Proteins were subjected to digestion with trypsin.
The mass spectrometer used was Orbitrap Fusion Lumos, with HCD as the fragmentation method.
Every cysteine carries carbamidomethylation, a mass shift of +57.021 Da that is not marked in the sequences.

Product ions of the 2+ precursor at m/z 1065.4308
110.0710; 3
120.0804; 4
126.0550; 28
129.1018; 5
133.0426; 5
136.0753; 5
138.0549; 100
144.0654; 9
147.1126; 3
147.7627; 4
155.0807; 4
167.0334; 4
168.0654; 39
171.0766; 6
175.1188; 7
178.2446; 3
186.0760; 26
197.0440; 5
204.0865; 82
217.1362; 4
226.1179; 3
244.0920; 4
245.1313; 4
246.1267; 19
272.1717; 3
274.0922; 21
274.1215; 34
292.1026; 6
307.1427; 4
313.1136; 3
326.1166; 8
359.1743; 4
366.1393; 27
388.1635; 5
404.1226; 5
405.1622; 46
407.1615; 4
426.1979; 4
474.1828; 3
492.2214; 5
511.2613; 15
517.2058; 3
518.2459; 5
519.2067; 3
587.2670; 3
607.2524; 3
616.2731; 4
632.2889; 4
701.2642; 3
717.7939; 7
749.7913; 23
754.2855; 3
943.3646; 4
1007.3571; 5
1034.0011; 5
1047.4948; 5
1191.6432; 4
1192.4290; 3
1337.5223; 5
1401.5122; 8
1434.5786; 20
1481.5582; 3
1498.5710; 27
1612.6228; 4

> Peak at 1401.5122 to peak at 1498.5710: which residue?
Taking the difference yields 97.0588, in agreement with proline (P), residue mass 97.0528.

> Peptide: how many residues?
17 residues in total.

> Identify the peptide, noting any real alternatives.
CLMLNPPNFCEM[Oxidation]DGQCK
Certainty: high

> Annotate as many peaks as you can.
120.0804 imm. F, 129.1018 y1-H2O, 133.0426 a1, 147.1126 y1, 246.1267 a2, 274.1215 b2, 307.1427 y2, 359.1743 internal-MLN, 405.1622 b3, 492.2214 y4, 518.2459 b4, 607.2524 y5, 632.2889 b5, 701.2642 y11^2+, 717.7939 y12-CH4SO^2+, 749.7913 y12^2+, 754.2855 y6, 1337.5223 y11-CH4SO, 1401.5122 y11, 1434.5786 y12-CH4SO, 1481.5582 y12-NH3, 1498.5710 y12, 1612.6228 y13

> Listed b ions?
b2, b3, b4 and b5.